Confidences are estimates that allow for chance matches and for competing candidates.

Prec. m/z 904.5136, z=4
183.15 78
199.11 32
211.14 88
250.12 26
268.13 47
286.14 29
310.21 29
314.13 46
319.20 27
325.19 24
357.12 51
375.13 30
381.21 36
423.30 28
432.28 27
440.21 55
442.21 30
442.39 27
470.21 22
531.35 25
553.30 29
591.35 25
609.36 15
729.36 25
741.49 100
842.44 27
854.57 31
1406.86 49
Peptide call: EMNIQLLQTVTETVPLPTSLPLNDIIPIVLTAK - 0.90
PTMs: none
Formula: C164H280N38O50S
Precursor error: -0.1 ppm
Share of listed intensity explained: 63%
Bond coverage: 9 of 32
Measured neutral mass: 3614.025 Da
What each peak is: internal PTS-H2O 268.13, internal PTS 286.14, internal VPL 310.21, y3+ 319.20, internal PLN 325.19, b3-H2O+ 357.12, b3+ 375.13, internal IPIV 423.30, y4+ 432.28, internal PLND 440.21, b4-H2O+ 470.21, y5+ 531.35, internal PLNDI 553.30, internal PLPTSL 609.36, b6+ 729.36, y7+ 741.49, b7+ 842.44, y8+ 854.57, y13+ 1406.86

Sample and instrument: The material is from Rattus norvegicus. Proteins were proteolysed with trypsin.